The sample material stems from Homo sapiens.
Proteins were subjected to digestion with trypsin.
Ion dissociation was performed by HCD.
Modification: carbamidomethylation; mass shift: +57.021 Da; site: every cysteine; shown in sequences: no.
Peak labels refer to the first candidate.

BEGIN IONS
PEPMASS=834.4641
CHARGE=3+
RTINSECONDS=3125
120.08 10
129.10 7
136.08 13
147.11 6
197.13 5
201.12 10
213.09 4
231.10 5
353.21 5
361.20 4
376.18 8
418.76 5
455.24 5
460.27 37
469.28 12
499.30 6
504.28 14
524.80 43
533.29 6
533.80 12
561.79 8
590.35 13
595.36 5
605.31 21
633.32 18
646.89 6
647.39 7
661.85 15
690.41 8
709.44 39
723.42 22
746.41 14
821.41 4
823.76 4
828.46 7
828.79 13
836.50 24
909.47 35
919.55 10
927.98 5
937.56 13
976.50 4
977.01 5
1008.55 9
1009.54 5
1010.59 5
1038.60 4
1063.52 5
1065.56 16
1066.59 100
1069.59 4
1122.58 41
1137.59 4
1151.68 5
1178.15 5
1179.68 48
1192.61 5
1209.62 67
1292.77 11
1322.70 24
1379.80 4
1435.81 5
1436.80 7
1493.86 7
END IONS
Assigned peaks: y1-H2O (129.10), Y immonium (136.08), y1 (147.11), a2 (197.13), LS internal (201.12), TE-H2O internal (213.09), TE internal (231.10), b6-H2O^2 (353.21), y3 (376.18), b7^2 (418.76), y7^2 (455.24), b8-H2O^2 (460.27), b8^2 (469.28), RLTQ internal (499.30), y4 (504.28), b9-H2O^2 (524.80), y9^2 (533.29), b9^2 (533.80), y10^2 (561.79), b10^2 (590.35), b5 (595.36), y11^2 (605.31), y5 (633.32), b11^2 (646.89), b11^2 isotope (647.39), y12^2 (661.85), b12^2 (690.41), b6 (723.42), y6 (746.41), prec-H2O^3 (828.46), prec-NH3^3 (828.79), b7 (836.50), y7 (909.47), b8-H2O (919.55), b8 (937.56), y8 (1008.55), a9 (1038.60), y9 (1065.56), b9 (1066.59), y10 (1122.58), a10 (1151.68), b21^2 (1178.15), b10 (1179.68), y11 (1209.62), b11 (1292.77), y12 (1322.70), b12 (1379.80), b14 (1493.86)
Best match: (pyro)-QLRLTQLTEILSGGVYIEKNDK (confidence 0.99)
Modified residues: cyclisation to pyroglutamate on the N-terminus
Share of listed intensity explained: 87%
From protein: Receptor tyrosine-protein kinase erbB-3 (ERBB3, P21860)
Order not fixed by the main ion series: Q1-T5, N20-D21